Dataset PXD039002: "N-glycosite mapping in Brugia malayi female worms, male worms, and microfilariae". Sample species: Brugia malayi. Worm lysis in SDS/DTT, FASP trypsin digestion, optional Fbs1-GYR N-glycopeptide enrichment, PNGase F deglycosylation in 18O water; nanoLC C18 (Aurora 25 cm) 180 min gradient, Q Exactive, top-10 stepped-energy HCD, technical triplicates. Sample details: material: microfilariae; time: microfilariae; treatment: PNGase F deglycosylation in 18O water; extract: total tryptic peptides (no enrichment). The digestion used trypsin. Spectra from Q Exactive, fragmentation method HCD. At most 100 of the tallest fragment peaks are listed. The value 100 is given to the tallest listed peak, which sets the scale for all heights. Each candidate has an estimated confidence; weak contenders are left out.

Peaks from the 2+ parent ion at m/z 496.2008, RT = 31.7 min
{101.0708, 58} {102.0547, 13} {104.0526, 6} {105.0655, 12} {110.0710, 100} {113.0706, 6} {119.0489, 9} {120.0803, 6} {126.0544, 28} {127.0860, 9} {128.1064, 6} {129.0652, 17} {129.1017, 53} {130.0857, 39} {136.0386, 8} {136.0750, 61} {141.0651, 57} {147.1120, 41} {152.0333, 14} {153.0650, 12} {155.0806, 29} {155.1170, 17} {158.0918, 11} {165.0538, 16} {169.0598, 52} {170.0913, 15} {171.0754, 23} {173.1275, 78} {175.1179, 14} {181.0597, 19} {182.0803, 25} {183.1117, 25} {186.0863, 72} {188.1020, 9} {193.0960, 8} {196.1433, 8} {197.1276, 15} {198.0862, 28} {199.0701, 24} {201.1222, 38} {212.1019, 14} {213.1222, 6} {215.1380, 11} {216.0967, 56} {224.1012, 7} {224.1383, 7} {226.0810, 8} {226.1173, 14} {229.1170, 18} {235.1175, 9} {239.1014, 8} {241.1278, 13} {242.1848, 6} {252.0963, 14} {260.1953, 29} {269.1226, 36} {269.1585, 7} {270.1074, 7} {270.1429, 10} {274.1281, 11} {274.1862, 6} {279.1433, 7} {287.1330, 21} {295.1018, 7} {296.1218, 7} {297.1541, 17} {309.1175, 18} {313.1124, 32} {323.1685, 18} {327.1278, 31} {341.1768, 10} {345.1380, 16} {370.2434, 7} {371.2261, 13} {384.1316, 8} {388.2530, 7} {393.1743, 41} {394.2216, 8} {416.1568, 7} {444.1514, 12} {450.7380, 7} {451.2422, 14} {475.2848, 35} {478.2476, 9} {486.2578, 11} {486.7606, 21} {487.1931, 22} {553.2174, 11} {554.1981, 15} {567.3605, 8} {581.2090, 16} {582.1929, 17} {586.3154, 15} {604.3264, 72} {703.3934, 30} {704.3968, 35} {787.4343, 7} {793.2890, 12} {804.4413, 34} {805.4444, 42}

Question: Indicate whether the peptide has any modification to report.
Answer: Modifications to report: none.

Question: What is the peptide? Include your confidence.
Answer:
1) QSDMHPGGY	secure, 99%

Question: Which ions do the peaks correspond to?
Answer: 182.08 y1; 239.10 y2; 296.12 y3; 393.17 y4; 216.10 b2; 198.09 b2-H2O; 199.07 b2-NH3; 313.11 b3-H2O; 444.15 b4-H2O; 581.21 b5-H2O; 582.19 b5-NH3; 793.29 b8-NH3; 101.07 a1; 188.10 a2; 487.19 parent-H2O^2; 212.10 int(PGG); 384.13 int(DMH); 104.05 Imm-M; 110.07 Imm-H; 136.08 Imm-Y

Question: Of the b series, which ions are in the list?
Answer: b2.

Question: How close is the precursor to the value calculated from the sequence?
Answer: Calculated m/z: 496.2005; error: +0.5 ppm.

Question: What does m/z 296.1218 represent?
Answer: Peak m/z 296.1218 -> y3: the last 3 residues (GGY), charge 1+.